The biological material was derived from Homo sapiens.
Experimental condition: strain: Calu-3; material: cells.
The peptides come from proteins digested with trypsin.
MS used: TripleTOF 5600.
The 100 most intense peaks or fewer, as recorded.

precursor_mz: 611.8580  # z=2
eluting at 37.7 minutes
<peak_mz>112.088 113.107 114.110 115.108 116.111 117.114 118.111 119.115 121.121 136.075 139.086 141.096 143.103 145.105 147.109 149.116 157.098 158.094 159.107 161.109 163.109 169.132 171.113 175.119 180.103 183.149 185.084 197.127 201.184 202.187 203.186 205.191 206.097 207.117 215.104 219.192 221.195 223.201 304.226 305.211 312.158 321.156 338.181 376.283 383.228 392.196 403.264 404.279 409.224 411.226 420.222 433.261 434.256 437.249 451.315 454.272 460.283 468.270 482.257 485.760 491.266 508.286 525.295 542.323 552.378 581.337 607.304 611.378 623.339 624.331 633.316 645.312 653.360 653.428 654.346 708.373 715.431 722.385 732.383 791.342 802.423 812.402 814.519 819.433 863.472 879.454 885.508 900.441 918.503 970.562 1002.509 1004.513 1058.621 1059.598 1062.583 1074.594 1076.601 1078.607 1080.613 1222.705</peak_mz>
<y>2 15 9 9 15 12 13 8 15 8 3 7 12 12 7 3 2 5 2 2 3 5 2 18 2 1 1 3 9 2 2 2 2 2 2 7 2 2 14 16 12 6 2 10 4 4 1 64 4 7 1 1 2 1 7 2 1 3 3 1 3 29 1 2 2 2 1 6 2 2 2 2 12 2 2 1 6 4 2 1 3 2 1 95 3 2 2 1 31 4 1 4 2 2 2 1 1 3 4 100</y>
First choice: [iTRAQ8plex]-VPVDVAYR
Assignment confidence: 99%
Also possible: none
PTMs: an iTRAQ 8-plex tag on the N-terminus; Explained intensity: 67%; Bonds covered: 7 of 7; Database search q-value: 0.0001; Residues the ladder does not order: none
Interpreted peaks: 175.119 = y1, 338.181 = y2, 409.224 = y3, 508.286 = y4, 312.158 = y5^2, 722.385 = y6, 819.433 = y7, 404.279 = b1, 715.431 = b4, 158.094 = y1-17, 321.156 = y2-17, 392.196 = y3-17, 491.266 = y4-17, 802.423 = y7-17, 376.283 = a1, 1222.705 = precursor, 169.132 = internal-PV-28, 171.113 = internal-VA, 197.127 = internal-PV, 215.104 = internal-VD, 482.257 = internal-PVDVA, 112.088 = Imm-R-17, 136.075 = Imm-Y, 305.211 = tag ion, 113.107 = tag reporter, 114.110 = tag reporter, 115.108 = tag reporter, 116.111 = tag reporter, 117.114 = tag reporter, 118.111 = tag reporter, 119.115 = tag reporter, 121.121 = tag reporter